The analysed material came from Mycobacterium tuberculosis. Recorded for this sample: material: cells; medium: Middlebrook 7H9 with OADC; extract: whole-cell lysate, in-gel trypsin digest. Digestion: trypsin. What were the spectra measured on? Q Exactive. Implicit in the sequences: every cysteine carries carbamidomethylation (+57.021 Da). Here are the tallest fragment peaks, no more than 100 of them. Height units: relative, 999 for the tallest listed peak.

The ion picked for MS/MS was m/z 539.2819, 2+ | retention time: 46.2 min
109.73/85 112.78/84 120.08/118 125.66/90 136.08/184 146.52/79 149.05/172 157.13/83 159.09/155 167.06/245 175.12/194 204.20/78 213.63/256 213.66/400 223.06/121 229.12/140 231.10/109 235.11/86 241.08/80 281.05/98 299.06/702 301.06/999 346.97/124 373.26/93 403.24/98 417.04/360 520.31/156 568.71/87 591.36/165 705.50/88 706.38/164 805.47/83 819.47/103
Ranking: {"EELDAFVVR": "99%"}
Molecular formula: C48H76N12O16
Theoretical neutral mass: 1076.5502 Da
Mass error: -0.9 ppm
Bond coverage: 6 of 8
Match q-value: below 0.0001
Residues the ladder does not order: none
Marked peaks: 175.12 (y1+); 373.26 (y3+); 520.31 (y4+); 591.36 (y5+); 706.38 (y6+); 819.47 (y7+); 241.08 (b2-H2O+); 231.10 (a2+); 120.08 (F immonium)